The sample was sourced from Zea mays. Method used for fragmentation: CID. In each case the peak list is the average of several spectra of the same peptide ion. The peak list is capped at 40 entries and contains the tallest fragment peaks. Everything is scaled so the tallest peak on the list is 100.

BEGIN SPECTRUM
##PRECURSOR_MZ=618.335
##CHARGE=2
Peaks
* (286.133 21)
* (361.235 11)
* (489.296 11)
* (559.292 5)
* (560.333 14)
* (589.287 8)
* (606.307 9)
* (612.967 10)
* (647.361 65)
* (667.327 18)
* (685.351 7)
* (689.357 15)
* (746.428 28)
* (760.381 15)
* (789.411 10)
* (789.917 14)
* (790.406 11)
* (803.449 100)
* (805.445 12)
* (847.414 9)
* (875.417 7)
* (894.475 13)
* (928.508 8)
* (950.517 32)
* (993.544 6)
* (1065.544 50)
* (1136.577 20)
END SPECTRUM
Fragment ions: 286.133 b3, 361.235 y3, 489.296 y4, 560.333 y5, 589.287 b6, 647.361 y6, 746.428 y7, 803.449 y8, 847.414 a9, 875.417 b9, 950.517 y9, 1065.544 y10, 1136.577 y11
Best match: VADFGVSAQLTK
Probability correct: 0.99
Close rivals: none in contention
Elemental formula: C55H90N14O18; Share of listed intensity explained: 71%; Bonds covered: 9 of 11; Stretches of unproven order: L10-K12